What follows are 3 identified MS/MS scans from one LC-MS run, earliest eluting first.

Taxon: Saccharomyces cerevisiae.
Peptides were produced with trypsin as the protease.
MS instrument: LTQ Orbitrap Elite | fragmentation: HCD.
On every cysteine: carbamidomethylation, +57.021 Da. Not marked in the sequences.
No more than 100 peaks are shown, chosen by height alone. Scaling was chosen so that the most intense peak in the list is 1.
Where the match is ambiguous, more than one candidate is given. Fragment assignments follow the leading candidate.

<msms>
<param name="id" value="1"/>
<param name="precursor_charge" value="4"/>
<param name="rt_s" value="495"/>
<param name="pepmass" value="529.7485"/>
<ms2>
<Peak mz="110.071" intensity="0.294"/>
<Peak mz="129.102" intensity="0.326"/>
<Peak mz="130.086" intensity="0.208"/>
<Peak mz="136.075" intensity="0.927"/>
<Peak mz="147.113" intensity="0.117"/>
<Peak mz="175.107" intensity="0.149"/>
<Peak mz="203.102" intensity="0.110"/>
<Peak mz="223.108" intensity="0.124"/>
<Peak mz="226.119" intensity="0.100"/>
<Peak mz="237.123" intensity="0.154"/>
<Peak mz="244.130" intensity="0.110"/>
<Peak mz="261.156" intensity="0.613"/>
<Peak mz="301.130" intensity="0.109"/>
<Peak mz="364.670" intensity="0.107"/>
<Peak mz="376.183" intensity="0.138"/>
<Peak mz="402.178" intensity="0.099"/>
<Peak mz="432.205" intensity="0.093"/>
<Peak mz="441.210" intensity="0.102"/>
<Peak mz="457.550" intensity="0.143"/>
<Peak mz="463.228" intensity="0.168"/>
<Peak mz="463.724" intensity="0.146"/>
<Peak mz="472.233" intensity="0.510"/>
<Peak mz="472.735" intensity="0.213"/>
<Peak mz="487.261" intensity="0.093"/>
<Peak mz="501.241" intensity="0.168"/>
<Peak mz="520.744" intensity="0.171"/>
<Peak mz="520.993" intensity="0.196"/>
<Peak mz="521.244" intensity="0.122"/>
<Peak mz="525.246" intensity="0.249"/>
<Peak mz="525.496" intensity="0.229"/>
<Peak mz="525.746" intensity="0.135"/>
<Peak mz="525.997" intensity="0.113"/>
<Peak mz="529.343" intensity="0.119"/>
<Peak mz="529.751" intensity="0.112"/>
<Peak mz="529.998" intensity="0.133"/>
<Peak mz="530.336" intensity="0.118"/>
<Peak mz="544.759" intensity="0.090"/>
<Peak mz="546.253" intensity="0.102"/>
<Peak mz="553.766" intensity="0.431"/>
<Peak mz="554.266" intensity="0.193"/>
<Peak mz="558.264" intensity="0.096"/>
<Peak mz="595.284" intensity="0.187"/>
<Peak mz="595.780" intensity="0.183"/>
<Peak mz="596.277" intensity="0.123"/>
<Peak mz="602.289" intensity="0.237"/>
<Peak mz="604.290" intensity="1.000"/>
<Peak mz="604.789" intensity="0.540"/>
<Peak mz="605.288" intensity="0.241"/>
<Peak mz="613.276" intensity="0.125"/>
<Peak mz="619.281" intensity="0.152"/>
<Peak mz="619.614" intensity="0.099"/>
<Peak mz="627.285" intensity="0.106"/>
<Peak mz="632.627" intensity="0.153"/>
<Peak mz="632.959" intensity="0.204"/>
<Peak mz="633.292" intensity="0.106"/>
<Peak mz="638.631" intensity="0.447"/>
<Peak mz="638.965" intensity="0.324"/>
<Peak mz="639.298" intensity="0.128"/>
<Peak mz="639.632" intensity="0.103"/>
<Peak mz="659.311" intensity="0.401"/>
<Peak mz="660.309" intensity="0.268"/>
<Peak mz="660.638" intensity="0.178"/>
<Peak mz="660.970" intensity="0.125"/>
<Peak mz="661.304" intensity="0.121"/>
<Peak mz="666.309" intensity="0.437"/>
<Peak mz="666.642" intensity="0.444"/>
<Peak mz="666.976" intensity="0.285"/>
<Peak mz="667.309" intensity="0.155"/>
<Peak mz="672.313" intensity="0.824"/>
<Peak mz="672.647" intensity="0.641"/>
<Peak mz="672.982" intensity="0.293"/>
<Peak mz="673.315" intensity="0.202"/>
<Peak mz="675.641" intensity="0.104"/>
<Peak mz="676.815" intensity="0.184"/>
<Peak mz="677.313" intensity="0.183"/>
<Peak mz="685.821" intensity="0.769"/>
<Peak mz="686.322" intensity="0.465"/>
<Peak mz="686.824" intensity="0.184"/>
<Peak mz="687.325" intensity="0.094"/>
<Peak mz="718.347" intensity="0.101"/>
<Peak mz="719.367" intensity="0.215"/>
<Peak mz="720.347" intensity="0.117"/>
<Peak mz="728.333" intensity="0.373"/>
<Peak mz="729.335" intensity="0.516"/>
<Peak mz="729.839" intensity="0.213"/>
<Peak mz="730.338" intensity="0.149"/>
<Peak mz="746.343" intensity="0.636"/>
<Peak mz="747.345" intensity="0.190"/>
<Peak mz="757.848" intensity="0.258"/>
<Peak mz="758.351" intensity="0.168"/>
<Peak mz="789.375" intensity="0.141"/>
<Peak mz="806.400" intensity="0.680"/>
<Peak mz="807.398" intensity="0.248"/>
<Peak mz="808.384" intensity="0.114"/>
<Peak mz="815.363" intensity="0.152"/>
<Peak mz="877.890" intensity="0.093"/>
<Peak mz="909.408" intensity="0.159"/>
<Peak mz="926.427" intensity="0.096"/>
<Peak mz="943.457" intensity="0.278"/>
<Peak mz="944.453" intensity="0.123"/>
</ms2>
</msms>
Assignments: 110.071: immonium H, 129.102: y1-H2O, 130.086: y1-NH3, 136.075: immonium Y, 147.113: y1, 175.107: a2, 203.102: b2, 244.130: KD internal, 261.156: y2, 301.130: YH internal, 364.670: b7-H2O++, 376.183: y3, 402.178: TYH internal, 457.550: y11+++, 463.228: y8-H2O++, 463.724: y8-NH3++, 472.233: y8++, 472.735: y8++ isotope, 487.261: b4, 501.241: TRQD internal, 525.246: precursor-H2O++++, 525.496: precursor-NH3++++, 525.746: precursor-NH3++++ isotope, 525.997: precursor-NH3++++ 2nd isotope, 529.751: precursor++++, 529.998: precursor++++ isotope, 544.759: y9-H2O++, 553.766: y9++, 554.266: y9++ isotope, 595.284: y10-H2O++, 602.289: b5, 604.290: y10++, 604.789: y10++ isotope, 605.288: y10++ 2nd isotope, 619.281: b16+++, 619.614: b16+++ isotope, 638.631: y16+++, 638.965: y16+++ isotope, 639.298: y16+++ 2nd isotope, 639.632: y16+++ 3rd isotope, 659.311: b6, 660.309: b6 isotope, 672.313: y17+++, 672.647: y17+++ isotope, 672.982: y17+++ 2nd isotope, 673.315: y17+++ 3rd isotope, 676.815: y11-H2O++, 677.313: y11-H2O++ isotope, 685.821: y11++, 686.322: y11++ isotope, 686.824: y11++ 2nd isotope, 687.325: y11++ 3rd isotope, 718.347: a7, 719.367: y6, 728.333: b7-H2O, 729.335: y12++, 729.839: y12++ isotope, 730.338: y12++ 2nd isotope, 746.343: b7, 747.345: b7 isotope, 757.848: y13++, 758.351: y13++ isotope, 789.375: y7-NH3, 806.400: y7, 807.398: y7 isotope, 815.363: y14++, 909.408: b8, 926.427: y8-NH3, 943.457: y8, 944.453: y8 isotope
Peptide matches:
1. TTRQDGSYTYHSTNKDNK (0.99)
Elemental formula: C87H134N28O34
Precursor error: +1.5 ppm
Cleavages seen: 14 of 17
From protein: Actin-like protein ARP9 (ARP9, Q05123)
Protein's organism: Saccharomyces cerevisiae

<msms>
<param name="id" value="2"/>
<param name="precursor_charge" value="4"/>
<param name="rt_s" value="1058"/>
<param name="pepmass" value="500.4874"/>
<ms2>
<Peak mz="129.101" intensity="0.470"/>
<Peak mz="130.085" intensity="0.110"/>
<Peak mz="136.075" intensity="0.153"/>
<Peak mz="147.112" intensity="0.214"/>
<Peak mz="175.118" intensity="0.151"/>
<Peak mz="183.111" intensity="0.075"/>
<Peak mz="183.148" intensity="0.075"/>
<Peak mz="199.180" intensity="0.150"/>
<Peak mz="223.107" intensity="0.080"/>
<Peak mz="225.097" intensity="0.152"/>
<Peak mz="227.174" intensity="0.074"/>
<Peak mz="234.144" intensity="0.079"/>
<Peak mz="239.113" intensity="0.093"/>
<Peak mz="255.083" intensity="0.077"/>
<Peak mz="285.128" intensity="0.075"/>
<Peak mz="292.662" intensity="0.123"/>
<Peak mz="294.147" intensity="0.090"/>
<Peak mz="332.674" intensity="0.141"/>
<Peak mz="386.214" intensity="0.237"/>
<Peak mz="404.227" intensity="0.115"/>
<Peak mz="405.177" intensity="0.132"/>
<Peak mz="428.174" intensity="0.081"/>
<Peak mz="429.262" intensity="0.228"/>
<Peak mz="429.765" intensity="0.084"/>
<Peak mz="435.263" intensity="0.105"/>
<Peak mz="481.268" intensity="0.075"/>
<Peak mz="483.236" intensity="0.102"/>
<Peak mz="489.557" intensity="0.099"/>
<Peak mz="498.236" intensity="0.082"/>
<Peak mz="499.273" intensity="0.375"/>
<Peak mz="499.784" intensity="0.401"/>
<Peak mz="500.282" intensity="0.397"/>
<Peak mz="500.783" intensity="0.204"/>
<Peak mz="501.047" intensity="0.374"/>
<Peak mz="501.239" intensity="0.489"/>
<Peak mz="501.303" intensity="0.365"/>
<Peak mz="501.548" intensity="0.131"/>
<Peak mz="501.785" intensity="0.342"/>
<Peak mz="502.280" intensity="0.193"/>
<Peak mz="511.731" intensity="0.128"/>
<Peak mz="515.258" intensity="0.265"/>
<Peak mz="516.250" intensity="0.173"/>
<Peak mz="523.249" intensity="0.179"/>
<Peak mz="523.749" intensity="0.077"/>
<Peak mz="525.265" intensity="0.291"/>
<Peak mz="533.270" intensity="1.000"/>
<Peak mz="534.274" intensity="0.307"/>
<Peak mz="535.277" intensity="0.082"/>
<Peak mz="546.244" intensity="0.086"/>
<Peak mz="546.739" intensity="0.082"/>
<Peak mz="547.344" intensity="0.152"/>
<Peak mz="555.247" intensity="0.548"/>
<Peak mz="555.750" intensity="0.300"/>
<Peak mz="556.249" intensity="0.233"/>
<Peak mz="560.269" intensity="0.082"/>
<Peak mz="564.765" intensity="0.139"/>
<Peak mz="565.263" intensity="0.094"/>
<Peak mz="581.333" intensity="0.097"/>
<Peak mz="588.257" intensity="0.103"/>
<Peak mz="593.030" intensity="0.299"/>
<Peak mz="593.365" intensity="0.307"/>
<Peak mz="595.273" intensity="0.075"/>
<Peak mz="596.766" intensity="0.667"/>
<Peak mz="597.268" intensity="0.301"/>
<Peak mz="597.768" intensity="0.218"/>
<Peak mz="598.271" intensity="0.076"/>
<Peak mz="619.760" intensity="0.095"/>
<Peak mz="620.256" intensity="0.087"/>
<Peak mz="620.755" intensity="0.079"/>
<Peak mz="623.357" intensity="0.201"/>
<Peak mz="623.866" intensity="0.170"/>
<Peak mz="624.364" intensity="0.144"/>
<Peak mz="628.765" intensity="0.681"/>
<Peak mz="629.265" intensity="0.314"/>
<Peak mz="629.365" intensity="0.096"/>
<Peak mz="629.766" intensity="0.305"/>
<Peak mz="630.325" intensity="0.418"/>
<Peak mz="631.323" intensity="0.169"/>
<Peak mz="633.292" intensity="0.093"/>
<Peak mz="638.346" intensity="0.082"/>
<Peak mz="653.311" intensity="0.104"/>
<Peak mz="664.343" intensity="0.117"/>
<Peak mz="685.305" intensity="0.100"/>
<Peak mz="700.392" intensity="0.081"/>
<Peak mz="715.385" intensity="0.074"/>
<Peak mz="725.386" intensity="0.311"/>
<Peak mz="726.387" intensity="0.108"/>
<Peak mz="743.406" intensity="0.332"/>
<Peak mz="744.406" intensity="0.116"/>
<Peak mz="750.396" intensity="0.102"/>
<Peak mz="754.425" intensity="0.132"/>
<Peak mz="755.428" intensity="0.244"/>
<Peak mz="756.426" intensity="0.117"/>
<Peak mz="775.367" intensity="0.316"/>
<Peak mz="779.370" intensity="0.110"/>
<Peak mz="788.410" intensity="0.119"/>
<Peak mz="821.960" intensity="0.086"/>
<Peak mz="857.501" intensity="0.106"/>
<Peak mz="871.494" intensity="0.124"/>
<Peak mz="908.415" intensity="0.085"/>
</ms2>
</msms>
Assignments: 129.101: y1-H2O, 130.085: y1-NH3, 147.112: y1, 294.147: y2, 332.674: y5++, 386.214: b3-H2O, 404.227: b3, 405.177: y3-NH3, 489.557: y12+++, 511.731: y8++, 515.258: b4-H2O, 516.250: b4-NH3, 523.249: y9-CH4SO++, 523.749: y9-CH4SO++ isotope, 533.270: b4, 534.274: b4 isotope, 535.277: b4 2nd isotope, 546.244: y9-H2O++, 555.247: y9++, 555.750: y9++ isotope, 556.249: y9++ 2nd isotope, 596.766: y10-CH4SO++, 597.268: y10-CH4SO++ isotope, 597.768: y10-CH4SO++ 2nd isotope, 598.271: y10-CH4SO++ 3rd isotope, 619.760: y10-H2O++, 620.256: y10-H2O++ isotope, 620.755: y10-H2O++ 2nd isotope, 628.765: y10++, 629.265: y10++ isotope, 629.766: y10++ 2nd isotope, 630.325: b5, 631.323: b5 isotope, 653.311: y11-CH4SO++, 664.343: y5, 685.305: y11++, 743.406: b6, 744.406: b6 isotope, 779.370: y6, 908.415: y7
Peptide matches:
1. KFQEPLM[Oxidation]SNEDNKQM[Oxidation]K (0.99)
Elemental formula: C83H135N23O30S2
Precursor error: +0.9 ppm
Cleavages seen: 11 of 15
From protein: Transcription factor PDR1 (PDR1, P12383)
Protein's organism: Saccharomyces cerevisiae

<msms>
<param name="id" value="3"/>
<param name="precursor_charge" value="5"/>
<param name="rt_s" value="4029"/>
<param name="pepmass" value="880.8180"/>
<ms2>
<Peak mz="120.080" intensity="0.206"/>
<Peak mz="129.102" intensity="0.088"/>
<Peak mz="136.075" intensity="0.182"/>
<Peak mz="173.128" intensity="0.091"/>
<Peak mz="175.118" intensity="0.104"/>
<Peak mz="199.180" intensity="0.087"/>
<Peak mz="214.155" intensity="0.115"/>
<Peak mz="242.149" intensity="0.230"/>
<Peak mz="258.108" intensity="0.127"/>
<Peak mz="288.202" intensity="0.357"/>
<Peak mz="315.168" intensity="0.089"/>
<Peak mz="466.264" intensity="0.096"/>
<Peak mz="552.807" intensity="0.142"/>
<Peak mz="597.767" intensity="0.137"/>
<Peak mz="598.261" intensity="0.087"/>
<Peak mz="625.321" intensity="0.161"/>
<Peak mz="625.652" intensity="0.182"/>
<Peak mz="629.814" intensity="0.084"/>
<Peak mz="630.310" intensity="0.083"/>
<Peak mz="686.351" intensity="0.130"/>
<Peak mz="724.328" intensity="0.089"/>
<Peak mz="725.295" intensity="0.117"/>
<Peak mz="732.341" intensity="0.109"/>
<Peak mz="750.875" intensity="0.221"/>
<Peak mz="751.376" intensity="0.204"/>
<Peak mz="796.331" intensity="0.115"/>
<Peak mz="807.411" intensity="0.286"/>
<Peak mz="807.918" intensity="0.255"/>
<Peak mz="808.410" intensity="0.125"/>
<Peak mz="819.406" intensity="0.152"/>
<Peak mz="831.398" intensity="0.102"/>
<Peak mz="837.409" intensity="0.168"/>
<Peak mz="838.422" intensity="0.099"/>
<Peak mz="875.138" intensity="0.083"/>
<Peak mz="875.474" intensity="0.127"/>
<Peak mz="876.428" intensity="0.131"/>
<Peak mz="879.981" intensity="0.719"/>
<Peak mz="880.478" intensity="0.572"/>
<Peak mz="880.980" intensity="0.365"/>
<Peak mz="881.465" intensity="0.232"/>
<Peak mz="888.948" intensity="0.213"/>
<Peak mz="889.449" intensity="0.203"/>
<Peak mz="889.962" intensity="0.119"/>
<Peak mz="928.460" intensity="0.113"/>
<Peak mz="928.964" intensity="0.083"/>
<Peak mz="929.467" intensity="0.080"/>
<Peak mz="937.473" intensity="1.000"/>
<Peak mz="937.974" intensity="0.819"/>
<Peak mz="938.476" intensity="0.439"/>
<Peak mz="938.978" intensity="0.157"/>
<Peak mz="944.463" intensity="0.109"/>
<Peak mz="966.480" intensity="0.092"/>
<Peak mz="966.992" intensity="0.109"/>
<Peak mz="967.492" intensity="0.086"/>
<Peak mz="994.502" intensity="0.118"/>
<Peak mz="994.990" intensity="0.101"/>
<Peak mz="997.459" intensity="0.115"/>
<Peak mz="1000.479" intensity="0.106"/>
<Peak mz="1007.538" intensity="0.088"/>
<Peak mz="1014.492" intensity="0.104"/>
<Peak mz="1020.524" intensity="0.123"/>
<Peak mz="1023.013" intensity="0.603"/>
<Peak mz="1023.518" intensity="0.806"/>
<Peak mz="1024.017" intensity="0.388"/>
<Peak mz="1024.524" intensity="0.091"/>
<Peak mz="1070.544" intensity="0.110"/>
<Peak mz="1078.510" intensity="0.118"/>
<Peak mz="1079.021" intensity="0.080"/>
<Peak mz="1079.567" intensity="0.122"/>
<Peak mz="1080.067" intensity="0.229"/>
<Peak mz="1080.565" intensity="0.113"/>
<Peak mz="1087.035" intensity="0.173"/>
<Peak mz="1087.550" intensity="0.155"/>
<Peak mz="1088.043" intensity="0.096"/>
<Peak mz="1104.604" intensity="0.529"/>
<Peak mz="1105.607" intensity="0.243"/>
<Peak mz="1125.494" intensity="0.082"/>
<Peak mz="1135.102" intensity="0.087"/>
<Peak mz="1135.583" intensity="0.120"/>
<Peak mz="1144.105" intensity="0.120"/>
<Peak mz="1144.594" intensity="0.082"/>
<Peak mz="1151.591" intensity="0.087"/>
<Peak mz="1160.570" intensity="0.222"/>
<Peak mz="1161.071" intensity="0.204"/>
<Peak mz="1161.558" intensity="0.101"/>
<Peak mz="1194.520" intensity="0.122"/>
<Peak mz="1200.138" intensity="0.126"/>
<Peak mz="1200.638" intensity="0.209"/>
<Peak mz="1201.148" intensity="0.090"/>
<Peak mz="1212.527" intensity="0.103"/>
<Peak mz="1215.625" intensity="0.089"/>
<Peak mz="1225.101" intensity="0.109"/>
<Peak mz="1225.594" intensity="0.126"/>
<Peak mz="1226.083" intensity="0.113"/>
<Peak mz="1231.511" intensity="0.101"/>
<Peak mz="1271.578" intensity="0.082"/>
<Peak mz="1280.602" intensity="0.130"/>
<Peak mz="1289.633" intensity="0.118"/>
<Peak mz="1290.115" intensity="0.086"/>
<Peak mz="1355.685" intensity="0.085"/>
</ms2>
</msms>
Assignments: 120.080: immonium F, 136.075: immonium Y, 175.118: y1, 214.155: IQ-CO internal, 242.149: IQ internal, 258.108: b2, 288.202: y2, 597.767: b10-H2O++, 598.261: b10-NH3++, 625.321: y16+++, 625.652: y16+++ isotope, 629.814: y11++, 630.310: y11++ isotope, 686.351: y12++, 724.328: b6, 750.875: y13++, 751.376: y13++ isotope, 807.411: y14++, 807.918: y14++ isotope, 819.406: b7-H2O, 837.409: b7, 888.948: y15++, 889.449: y15++ isotope, 928.460: y16-H2O++, 928.964: y16-H2O++ isotope, 929.467: y16-H2O++ 2nd isotope, 937.473: y16++, 937.974: y16++ isotope, 938.476: y16++ 2nd isotope, 938.978: y16++ 3rd isotope, 994.502: y17++, 997.459: b8, 1014.492: y18-NH3++, 1023.013: y18++, 1023.518: y18++ isotope, 1024.017: y18++ 2nd isotope, 1024.524: y18++ 3rd isotope, 1078.510: y19-NH3++, 1079.021: y19-NH3++ isotope, 1087.035: y19++, 1125.494: b9, 1160.570: y20++, 1161.071: y20++ isotope, 1194.520: b10-H2O, 1212.527: b10, 1225.101: y21++, 1225.594: y21++ isotope, 1280.602: y22-NH3++
Peptide matches:
1. EQHIDTICQSIQEQIQEFQGNPYIELNQDRLGGDDLR (0.99)
Elemental formula: C186H291N55O67S
Precursor error: -5.4 ppm
Cleavages seen: 19 of 36
From protein: SWI/SNF chromatin-remodeling complex subunit SNF5 (SNF5, P18480)
Protein's organism: Saccharomyces cerevisiae